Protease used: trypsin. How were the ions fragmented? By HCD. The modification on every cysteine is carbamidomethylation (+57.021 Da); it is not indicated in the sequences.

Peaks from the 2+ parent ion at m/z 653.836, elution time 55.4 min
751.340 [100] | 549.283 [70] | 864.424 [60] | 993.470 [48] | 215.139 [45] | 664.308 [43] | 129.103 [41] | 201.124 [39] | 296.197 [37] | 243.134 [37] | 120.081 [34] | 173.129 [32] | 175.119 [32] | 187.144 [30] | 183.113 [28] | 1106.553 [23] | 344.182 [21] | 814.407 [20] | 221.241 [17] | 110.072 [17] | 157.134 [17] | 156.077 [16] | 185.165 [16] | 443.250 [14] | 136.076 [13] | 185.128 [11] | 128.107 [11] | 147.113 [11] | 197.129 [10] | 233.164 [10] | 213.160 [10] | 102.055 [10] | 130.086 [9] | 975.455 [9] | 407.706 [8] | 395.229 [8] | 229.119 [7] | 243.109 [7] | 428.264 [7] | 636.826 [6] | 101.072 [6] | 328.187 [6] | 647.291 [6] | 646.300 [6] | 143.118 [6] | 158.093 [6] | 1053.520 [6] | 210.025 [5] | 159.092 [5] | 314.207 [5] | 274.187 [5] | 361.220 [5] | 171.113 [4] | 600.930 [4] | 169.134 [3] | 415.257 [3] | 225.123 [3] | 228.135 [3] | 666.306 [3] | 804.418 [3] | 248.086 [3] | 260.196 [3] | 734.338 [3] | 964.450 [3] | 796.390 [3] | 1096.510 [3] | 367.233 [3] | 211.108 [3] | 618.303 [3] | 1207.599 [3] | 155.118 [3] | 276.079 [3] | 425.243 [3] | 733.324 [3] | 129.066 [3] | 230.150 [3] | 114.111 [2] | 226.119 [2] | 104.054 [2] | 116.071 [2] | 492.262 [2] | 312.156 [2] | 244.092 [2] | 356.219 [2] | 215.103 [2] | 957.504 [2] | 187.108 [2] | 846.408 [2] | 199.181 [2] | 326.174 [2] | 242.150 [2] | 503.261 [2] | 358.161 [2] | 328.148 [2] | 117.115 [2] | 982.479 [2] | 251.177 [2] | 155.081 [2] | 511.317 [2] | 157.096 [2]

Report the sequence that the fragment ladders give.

Neutral mass 1305.657 Da (precursor m/z 653.836, 2+).

y series, reading in from the C-terminus, initial value water plus a proton (19.018):
y1 175.119: +156.101 = R
y2 274.187: +99.068 = V
y4 492.262: +218.075 = a gap, perhaps A + M(+15.99), or M + S
y5 549.283: +57.021 = G
y6 664.308: +115.025 = maybe D
y7 751.340: +87.032 = S
y8 864.424: +113.084 = L/I
y9 993.470: +129.046 = E
y10 1106.553: +113.083 = L/I
y11 1207.599: +101.046 = T
Subtract the last y ion from the whole peptide (MH+): 99.07 = V

Take a proton (1.007) as the start and read the b series from the N-terminus:
b2 201.124: +200.117 = a gap, perhaps L/I + S, or T + V
b3 314.207: +113.083 = L/I
b4 443.250: +129.043 = E

Reading, N- to C-terminus: VTLELS(115.025 Da)G(218.075 Da)VR (unresolved stretches are given as masses). Mass does not tell L from I, so L stands for either.

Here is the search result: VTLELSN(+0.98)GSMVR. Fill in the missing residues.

115.025 = N(+0.98) (calculated 115.027)
218.075 = SM (calculated 218.073)
Whole peptide: calculated 1305.660 Da, measured 1305.657.

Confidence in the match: very strong
Fragment annotation: y7 = 751.340; y5 = 549.283; y8 = 864.424; y9 = 993.470; internal TL = 215.139; y6 = 664.308; b2 = 201.124; b3-18 = 296.197; internal LE = 243.134; a2 = 173.129; y1 = 175.119; internal TL-28 = 187.144; b2-18 = 183.113; y10 = 1106.553; internal TLE = 344.182; b4 = 443.250; internal TL-18 = 197.129; imm E = 102.055; y9-18 = 975.455; y6-18 = 646.300; y1-17 = 158.093; b3 = 314.207; y2 = 274.187; a4 = 415.257; internal LE-18 = 225.123; y11 = 1207.599; b4-18 = 425.243; y7-18 = 733.324; imm M = 104.054; y4 = 492.262; internal LEL = 356.219; y8-18 = 846.408; internal TLE-18 = 326.174